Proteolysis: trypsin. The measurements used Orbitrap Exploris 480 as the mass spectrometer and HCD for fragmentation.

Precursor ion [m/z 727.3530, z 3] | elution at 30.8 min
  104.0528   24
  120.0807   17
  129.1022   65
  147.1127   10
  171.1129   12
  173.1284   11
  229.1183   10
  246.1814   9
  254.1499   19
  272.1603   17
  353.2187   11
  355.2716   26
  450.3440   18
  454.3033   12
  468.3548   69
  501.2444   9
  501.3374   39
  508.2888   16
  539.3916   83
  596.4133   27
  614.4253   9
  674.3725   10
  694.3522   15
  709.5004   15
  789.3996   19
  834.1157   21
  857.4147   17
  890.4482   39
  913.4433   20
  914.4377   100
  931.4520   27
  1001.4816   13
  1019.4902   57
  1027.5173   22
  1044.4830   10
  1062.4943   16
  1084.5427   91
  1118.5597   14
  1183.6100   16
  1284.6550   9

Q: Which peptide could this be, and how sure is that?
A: EFKNPSLDMVETDEEAVVK, 99%

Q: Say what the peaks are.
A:
  147.11 y1
  246.18 y2
  173.13 y3++
  674.37 y6
  789.40 y7
  890.45 y8
  1019.49 y9
  1118.56 y10
  931.45 b8
  1062.49 b9
  129.10 y1-H2O
  1001.48 y9-H2O
  501.24 b4-H2O
  913.44 b8-H2O
  1044.48 b9-H2O
  104.05 immonium M
  120.08 immonium F
Looks chimeric with: VATVGIGYADGYLR, 2+, precursor 727.89. Ions: b2 171.11, b3 272.16, y4 508.29, y6 694.35, y7 857.41, y8 914.44, y9 1027.52, y10 1084.54, y11 1183.61, y12 1284.66